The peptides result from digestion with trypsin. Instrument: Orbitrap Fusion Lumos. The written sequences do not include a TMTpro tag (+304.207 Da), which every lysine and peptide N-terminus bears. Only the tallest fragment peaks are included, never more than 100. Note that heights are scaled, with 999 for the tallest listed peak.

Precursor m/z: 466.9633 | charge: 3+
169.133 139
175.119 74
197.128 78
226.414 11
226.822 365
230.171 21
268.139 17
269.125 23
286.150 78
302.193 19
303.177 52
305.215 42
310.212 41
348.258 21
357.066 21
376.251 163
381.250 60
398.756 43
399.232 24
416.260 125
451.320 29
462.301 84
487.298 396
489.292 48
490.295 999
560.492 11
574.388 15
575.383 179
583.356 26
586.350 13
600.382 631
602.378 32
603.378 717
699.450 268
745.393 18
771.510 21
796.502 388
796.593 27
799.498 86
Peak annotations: internal PV-CO = 169.13, y1 = 175.12, internal PV = 197.13, y2-NH3 = 286.15, y2 = 303.18, cleaved tag = 305.22, internal LPV = 310.21, a1 = 348.26, b1 = 376.25, internal PVLA = 381.25, y7^2 = 398.76, y3-NH3 = 399.23, y3 = 416.26, a2 = 462.30, y4 = 487.30, b2 = 490.30, a3 = 575.38, y5-NH3 = 583.36, b3-NH3 = 586.35, y5 = 600.38, b3 = 603.38, y6 = 699.45, y7 = 796.50, b5 = 799.50
Ranking:
  ANLPVLAIQR (0.99)
Elemental formula: C57[13C]7H112N16[15N]2O16 | Calculated monoisotopic mass: 1397.8679 Da | Matched intensity: 87% | Backbone bonds with an ion: 9 of 9 | Residues the ladder does not order: none